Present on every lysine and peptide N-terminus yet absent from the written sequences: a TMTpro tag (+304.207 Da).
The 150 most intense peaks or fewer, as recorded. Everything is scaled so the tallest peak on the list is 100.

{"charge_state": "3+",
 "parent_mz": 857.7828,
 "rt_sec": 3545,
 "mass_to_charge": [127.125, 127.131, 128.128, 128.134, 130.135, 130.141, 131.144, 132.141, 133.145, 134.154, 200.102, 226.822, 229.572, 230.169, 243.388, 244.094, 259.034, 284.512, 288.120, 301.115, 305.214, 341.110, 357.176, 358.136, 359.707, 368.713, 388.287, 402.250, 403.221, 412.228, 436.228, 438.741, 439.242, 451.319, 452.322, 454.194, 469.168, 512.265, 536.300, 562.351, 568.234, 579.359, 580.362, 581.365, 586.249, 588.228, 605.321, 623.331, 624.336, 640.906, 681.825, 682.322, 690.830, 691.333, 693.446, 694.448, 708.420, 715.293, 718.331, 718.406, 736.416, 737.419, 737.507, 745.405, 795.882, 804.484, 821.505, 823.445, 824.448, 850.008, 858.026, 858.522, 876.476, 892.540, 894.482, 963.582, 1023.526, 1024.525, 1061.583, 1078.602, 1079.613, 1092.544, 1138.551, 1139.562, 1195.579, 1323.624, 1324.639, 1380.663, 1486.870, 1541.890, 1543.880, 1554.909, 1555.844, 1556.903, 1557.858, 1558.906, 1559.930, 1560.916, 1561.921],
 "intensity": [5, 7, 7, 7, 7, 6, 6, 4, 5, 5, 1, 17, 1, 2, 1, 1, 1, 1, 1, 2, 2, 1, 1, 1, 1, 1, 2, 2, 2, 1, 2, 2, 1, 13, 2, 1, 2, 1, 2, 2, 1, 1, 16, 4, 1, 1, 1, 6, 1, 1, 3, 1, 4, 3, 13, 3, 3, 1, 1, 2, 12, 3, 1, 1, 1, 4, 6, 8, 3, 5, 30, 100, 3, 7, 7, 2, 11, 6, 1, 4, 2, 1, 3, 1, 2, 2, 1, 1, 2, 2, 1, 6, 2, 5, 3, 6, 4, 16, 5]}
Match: GSSSISAEN[Deamidated]GQGIDAAQLEK (0.99)
PTMs: deamidation on N9
Precursor mass error: -2.1 ppm
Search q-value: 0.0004
Observed mass: 2570.327 Da
Assigned peaks: reporter (127.125), reporter (127.131), reporter (128.128), reporter (128.134), reporter (130.135), reporter (130.141), reporter (131.144), reporter (132.141), reporter (133.145), reporter (134.154), AQ internal (200.102), SAE internal (288.120), N[Deamidated]GQ internal (301.115), tag ion (305.214), GIDA internal (357.176), N[Deamidated]GQG internal (358.136), y4-H2O^2 (402.250), y1 (451.319), y1 isotope (452.322), b3 (536.300), y2-H2O (562.351), y2 (580.362), y2 isotope (581.365), b4-H2O (605.321), b4 (623.331), b4 isotope (624.336), y3 (693.446), y3 isotope (694.448), a5 (708.420), b5-H2O (718.406), b5 (736.416), b5 isotope (737.419), y4-NH3 (804.484), y4 (821.505), b6 (823.445), b6 isotope (824.448), b7-H2O (876.476), y5 (892.540), b7 (894.482), y6 (963.582), b8 (1023.526), b8 isotope (1024.525), y7-NH3 (1061.583), y7 (1078.602), y7 isotope (1079.613), b9 (1138.551), b9 isotope (1139.562), b10 (1195.579), b11 (1323.624), b11 isotope (1324.639), b12 (1380.663)

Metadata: Digestion was done with trypsin. Note that the instrument was Orbitrap Fusion Lumos.